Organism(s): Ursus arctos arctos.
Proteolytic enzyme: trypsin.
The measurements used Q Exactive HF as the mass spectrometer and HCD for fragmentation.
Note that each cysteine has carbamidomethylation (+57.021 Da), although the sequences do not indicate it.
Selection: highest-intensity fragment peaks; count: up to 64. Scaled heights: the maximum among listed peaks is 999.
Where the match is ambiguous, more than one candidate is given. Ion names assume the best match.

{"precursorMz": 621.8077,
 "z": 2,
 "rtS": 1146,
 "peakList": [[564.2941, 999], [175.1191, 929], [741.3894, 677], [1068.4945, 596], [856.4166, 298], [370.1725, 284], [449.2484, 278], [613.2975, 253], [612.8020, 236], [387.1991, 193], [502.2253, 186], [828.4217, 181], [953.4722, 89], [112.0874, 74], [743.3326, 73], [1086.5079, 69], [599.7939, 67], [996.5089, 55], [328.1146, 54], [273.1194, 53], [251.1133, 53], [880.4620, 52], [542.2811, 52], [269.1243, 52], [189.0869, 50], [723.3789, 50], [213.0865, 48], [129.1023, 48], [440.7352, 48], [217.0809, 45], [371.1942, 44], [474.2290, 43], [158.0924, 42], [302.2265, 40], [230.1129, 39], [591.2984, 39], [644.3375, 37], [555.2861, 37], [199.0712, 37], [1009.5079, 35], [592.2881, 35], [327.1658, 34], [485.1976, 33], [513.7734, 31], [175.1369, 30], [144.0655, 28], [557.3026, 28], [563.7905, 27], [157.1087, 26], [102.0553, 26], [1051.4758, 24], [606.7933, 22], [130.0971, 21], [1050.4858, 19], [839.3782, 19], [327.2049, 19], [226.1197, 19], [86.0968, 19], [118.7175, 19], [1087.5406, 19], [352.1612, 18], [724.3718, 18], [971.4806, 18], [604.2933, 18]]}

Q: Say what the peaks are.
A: 175.1191 is y1, 387.1991 is y3, 557.3026 is y5, 644.3375 is y6, 741.3894 is y7, 371.1942 is y7^2, 449.2484 is y8^2, 513.7734 is y9^2, 564.2941 is y10^2, 217.0809 is b2, 502.2253 is b4, 743.3326 is b7, 856.4166 is b8, 953.4722 is b9, 1068.4945 is b10, 157.1087 is y1-H2O, 158.0924 is y1-NH3, 273.1194 is y2-NH3, 370.1725 is y3-NH3, 723.3789 is y7-H2O, 880.4620 is y8-NH3, 440.7352 is y8-NH3^2, 1009.5079 is y9-NH3, 555.2861 is y10-H2O^2, 199.0712 is b2-H2O, 328.1146 is b3-H2O, 485.1976 is b4-NH3, 1050.4858 is b10-H2O, 1051.4758 is b10-NH3, 189.0869 is a2, 474.2290 is a4, 828.4217 is a8, 612.8020 is prec-H2O^2, 613.2975 is prec-NH3^2, 213.0865 is internal PD, 86.0968 is immonium L/I, 102.0553 is immonium E, 112.0874 is immonium R-NH3

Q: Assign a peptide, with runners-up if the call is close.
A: DTERPSGIPDR (prob. 0.99)

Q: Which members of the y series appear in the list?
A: y1, y3, y5, y6, y7, y8, y9 and y10.